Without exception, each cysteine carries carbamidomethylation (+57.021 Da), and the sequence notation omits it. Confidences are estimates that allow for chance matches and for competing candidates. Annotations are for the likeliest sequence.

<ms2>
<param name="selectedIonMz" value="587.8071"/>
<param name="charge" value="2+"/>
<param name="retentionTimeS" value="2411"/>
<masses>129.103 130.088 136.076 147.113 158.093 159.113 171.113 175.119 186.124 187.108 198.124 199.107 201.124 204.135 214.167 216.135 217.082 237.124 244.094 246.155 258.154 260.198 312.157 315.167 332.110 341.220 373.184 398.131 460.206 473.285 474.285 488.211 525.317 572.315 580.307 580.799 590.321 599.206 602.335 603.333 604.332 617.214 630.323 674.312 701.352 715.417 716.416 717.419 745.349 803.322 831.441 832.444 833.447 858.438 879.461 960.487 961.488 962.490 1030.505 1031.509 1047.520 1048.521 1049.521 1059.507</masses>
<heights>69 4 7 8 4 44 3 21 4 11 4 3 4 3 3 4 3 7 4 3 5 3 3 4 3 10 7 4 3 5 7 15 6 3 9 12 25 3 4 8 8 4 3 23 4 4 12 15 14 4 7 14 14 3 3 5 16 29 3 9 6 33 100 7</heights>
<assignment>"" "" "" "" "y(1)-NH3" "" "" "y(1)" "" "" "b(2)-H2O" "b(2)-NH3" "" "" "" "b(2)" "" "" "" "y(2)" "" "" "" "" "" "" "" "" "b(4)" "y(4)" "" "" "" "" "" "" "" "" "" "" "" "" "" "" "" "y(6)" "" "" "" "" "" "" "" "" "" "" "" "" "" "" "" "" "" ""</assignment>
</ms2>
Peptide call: KSEDIENLAR (fairly confident, 90%)
Mods: none; Monoisotopic mass: 1173.5990 Da; Precursor error: +0.6 ppm; Bonds covered: 5 of 9

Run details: Source organism: Bombyx mori. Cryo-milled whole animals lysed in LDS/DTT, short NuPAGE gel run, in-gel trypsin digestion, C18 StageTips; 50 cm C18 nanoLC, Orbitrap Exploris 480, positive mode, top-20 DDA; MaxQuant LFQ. Experimental condition: material: whole animal; time: pupa, day 3 post-pupation; stage: pupa. Digested with trypsin. The mass spectrometer used was Orbitrap Exploris 480, with HCD as the fragmentation method.